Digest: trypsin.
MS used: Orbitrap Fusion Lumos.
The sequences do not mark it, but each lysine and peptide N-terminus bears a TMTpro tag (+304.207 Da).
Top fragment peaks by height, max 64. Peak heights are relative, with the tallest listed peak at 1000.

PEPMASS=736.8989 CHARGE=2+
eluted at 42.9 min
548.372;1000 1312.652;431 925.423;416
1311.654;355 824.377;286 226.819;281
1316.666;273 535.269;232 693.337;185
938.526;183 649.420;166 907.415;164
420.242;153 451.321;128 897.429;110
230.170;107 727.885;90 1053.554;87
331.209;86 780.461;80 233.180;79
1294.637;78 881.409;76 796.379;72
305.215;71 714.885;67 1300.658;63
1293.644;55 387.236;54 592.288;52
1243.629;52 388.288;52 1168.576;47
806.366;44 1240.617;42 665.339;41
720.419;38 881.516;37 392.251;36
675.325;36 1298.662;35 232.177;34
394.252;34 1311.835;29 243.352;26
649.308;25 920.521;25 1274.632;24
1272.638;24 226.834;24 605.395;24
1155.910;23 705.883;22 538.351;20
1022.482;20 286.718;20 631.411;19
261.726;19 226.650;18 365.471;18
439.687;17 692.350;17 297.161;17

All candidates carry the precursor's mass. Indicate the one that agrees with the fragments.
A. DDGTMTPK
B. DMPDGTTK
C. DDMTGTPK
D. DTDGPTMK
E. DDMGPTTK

A
b and y ions matched to peaks: 14 for A, 4 for B, 10 for C, 6 for D and 6 for E.

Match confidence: very strong
Peaks accounted for: 305.22 [cleaved tag], 392.25 [a1], 420.24 [b1], 451.32 [y1], 535.27 [b2], 548.37 [y2], 592.29 [b3], 631.41 [y3-H2O], 649.42 [y3], 665.34 [a4], 675.33 [b4-H2O], 693.34 [b4], 727.89 [p-H2O 2+], 780.46 [y4], 796.38 [a5], 806.37 [b5-H2O], 824.38 [b5], 881.52 [y5], 897.43 [a6], 907.42 [b6-H2O], 920.52 [y6-H2O], 925.42 [b6], 938.53 [y6], 1022.48 [b7], 1053.55 [y7]